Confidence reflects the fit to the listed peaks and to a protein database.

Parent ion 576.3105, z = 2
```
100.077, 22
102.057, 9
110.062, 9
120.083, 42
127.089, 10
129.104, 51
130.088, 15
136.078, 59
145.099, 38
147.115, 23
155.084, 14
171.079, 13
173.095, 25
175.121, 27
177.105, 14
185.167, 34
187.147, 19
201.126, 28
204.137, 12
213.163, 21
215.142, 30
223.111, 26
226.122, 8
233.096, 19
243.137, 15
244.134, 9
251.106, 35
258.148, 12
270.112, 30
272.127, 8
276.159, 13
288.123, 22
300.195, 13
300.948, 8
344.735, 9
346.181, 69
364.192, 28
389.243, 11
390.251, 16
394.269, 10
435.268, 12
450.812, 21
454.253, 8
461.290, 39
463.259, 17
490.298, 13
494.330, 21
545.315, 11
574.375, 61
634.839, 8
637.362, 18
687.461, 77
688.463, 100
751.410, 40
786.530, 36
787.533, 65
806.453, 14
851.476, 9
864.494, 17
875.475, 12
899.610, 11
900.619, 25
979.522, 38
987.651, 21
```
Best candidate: ATDINFTIEK
Estimated confidence: 99%
Modifications: none; Matched intensity: 27%; Bonds covered: 8 of 9; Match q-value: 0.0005; Neutral mass: 1150.606 Da
Fragment assignments:
147.115	y_1
276.159	y_2
389.243	y_3
490.298	y_4
637.362	y_5
751.410	y_6
864.494	y_7
979.522	y_8
173.095	b_2
288.123	b_3
129.104	y_1-H2O
130.088	y_1-NH3
258.148	y_2-H2O
155.084	b_2-H2O
270.112	b_3-H2O
145.099	a_2
102.057	imm E
120.083	imm F
Likely interfering peptide: YSLVILASKR, charge 2, m/z 575.36; its peaks: y_1 175.121, b_2 251.106, b_3 364.192, y_3 390.251, y_4 461.290, b_4 463.259, y_5 574.375, y_6 687.461, y_7 786.530, y_8 899.610

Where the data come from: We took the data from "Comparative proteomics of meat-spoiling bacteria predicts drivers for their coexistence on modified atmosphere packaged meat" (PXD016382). Recorded for this sample: material: bacterial cells; medium: meat simulation medium; time: exponential growth phase. Cleaved with trypsin. Fragmentation: HCD; instrument: Q Exactive HF-X.